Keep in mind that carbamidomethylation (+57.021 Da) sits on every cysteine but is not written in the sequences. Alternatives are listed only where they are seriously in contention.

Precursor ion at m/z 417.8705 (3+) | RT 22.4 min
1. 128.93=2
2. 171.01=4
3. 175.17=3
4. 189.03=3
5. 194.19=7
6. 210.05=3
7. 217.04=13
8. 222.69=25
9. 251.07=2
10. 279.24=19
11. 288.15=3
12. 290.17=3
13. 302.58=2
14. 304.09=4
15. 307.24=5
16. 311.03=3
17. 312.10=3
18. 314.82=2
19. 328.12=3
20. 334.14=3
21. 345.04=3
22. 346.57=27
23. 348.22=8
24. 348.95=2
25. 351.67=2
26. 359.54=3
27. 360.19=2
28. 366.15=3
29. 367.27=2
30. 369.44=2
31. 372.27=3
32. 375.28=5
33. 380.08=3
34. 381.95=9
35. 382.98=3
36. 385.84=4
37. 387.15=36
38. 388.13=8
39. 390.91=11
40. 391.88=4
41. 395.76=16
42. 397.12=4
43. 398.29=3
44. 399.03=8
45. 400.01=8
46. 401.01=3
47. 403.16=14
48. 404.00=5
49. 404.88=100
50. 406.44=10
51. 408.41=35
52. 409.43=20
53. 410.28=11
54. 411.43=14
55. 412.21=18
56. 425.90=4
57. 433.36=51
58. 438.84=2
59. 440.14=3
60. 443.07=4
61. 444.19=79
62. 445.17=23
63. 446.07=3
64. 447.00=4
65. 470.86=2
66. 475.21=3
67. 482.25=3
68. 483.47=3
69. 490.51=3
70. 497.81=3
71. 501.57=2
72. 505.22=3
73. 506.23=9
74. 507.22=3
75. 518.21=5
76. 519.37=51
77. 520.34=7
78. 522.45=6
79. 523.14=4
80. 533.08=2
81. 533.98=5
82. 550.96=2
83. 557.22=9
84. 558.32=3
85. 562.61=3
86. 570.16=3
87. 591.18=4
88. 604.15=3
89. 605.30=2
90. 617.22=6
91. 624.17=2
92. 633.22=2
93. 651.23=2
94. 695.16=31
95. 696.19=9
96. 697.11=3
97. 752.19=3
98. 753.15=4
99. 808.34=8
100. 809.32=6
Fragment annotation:
* 290.17 = y2+
* 387.15 = y3+
* 444.19 = y4+
* 222.69 = y4++
* 557.22 = y5+
* 279.24 = y5++
* 251.07 = b2+
* 624.17 = b5+
* 695.16 = b6+
* 348.22 = b6++
* 808.34 = b7+
* 404.88 = b7++
* 433.36 = b8++
* 395.76 = b7-H2O++
* 412.21 = precursor-H2O+++
* 388.13 = y3+ isotope
* 445.17 = y4+ isotope
* 558.32 = y5+ isotope
* 696.19 = b6+ isotope
Assignment: IHEEDAIGPDR
Confidence: almost certain, 99%
Modifications: none; Formula: C52H82N16O20; Theoretical neutral mass: 1250.5891 Da; Share of listed intensity explained: 49%; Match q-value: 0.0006

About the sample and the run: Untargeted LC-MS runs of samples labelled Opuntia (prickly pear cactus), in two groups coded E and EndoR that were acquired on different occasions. enzyme=trypsin. Fragmentation method: CID. Fragments were measured at unit resolution, so match them within 0.5 m/z.